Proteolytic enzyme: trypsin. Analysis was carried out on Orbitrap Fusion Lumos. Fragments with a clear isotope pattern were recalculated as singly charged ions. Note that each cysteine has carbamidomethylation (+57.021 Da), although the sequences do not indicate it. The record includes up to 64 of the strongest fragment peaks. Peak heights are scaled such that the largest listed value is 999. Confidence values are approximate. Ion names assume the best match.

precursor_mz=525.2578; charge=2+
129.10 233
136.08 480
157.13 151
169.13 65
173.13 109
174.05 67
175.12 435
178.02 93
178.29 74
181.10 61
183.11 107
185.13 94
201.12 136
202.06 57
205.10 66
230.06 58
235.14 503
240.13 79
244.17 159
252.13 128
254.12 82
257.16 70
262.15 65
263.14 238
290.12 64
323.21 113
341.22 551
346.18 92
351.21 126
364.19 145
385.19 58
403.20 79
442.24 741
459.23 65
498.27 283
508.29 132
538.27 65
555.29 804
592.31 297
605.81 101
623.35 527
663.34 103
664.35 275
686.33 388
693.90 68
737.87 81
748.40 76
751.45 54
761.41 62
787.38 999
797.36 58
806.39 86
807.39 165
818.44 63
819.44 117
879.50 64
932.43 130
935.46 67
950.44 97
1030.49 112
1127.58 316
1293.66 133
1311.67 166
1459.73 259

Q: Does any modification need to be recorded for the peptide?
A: No, there is none to report.

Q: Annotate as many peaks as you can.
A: immonium Y 136.08, a2+ 235.14, GPP internal 252.13, b2+ 263.14, TMG internal 290.12, b3-H2O+ 346.18, b3+ 364.19, y7-H2O++ 385.19, y4+ 498.27, y5-NH3+ 538.27, y5+ 555.29, y6+ 686.33, y7+ 787.38, y8-H2O+ 932.43, y8+ 950.44

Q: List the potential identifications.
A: VYTMGPPRE
Confidence in the match: confident

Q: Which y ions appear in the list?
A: y4, y5, y6, y7 and y8.

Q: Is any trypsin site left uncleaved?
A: Missed sites: 1, after R8.

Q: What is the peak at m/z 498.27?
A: m/z: 498.27 | Ion: y4+ | Description: the last 4 residues (PPRE), charge 1+

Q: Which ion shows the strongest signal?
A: That peak, m/z 787.38, is y7+: the last 7 residues (TMGPPRE), charge 1+.